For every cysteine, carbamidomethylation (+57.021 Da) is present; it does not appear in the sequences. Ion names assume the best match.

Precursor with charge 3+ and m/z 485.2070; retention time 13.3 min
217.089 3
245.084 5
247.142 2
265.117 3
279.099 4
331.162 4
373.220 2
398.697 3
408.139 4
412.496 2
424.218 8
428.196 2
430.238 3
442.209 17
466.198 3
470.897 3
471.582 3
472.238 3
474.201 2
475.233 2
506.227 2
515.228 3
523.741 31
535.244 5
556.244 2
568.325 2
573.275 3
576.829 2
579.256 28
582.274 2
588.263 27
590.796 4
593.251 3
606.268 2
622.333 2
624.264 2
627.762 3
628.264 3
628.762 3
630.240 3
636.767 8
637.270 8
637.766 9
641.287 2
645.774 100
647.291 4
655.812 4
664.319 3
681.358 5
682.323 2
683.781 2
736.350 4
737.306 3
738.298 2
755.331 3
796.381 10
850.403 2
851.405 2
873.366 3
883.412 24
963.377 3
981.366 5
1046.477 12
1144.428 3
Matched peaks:
424.218,y_3
681.358,y_5
796.381,y_6
398.697,y_6^2
883.412,y_7
442.209,y_7^2
1046.477,y_8
523.741,y_8^2
588.263,y_9^2
645.774,y_10^2
279.099,b_2
408.139,b_3
1144.428,b_9
535.244,y_4-H2O
515.228,y_8-NH3^2
579.256,y_9-H2O^2
636.767,y_10-H2O^2
637.270,y_10-NH3^2
331.162,SDK internal
637.766,y_10-NH3^2 isotope
Proposed sequence: YDEYSDKENYK 0.99
PTMs: none
Molecular formula: C64H88N14O25
Theoretical neutral mass: 1452.6045 Da
Mass error: -3.7 ppm
Cleavages seen: 8 of 10
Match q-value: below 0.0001

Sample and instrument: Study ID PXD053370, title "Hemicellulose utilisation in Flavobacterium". Biological source: Flavobacterium sp. F52. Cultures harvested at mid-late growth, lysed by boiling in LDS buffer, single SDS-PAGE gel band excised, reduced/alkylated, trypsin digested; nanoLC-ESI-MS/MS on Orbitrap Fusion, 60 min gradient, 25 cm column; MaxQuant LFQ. Sample conditions: material: whole cells; medium: minimal A medium with glucose. Digestion: trypsin. MS used: Orbitrap Fusion.